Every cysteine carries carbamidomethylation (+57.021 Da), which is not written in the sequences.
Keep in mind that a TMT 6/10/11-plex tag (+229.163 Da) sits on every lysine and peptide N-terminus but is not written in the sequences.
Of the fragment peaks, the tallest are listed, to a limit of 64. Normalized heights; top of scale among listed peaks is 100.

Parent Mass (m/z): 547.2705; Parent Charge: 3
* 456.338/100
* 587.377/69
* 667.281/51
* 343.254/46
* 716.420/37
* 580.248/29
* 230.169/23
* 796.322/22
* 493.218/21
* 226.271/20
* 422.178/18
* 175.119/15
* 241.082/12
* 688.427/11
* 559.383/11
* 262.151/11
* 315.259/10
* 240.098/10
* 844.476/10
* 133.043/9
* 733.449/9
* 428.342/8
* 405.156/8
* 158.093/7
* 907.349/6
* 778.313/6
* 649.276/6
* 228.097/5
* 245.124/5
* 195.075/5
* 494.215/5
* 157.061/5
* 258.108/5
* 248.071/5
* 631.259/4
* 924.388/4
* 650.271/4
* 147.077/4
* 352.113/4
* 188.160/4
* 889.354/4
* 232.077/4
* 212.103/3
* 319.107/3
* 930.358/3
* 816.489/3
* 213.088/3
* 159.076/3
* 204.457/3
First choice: LLMEQESSACSR
Match confidence: high
Modified residues: only the fixed ones; Molecular formula: C63[13C]4H115N18[15N]O24S2; Monoisotopic mass: 1638.7908 Da; Share of listed intensity explained: 85%; Bond coverage: 11 of 11
Fragment matches: 175.12 [y1], 262.15 [y2], 422.18 [y3], 493.22 [y4], 580.25 [y5], 667.28 [y6], 796.32 [y7], 924.39 [y8], 649.28 [y11++], 343.25 [b1], 456.34 [b2], 587.38 [b3], 716.42 [b4], 844.48 [b5], 158.09 [y1-NH3], 245.12 [y2-NH3], 405.16 [y3-NH3], 778.31 [y7-H2O], 907.35 [y8-NH3], 315.26 [a1], 428.34 [a2], 559.38 [a3], 688.43 [a4], 159.08 [internal-SA], 240.10 [internal-EQ-H2O], 248.07 [internal-CS], 258.11 [internal-EQ], 319.11 [internal-SAC], 133.04 [C(cam) immonium], 230.17 [intact tag]

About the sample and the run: Organism of origin: Homo sapiens. Conditions of this sample: strain: SaOS-2; material: osteosarcoma cells; tmt mix: MST4 overexpression and empty vector control, three replicates each. Protein cleavage by trypsin. Instrument = Orbitrap Fusion; fragmentation = HCD.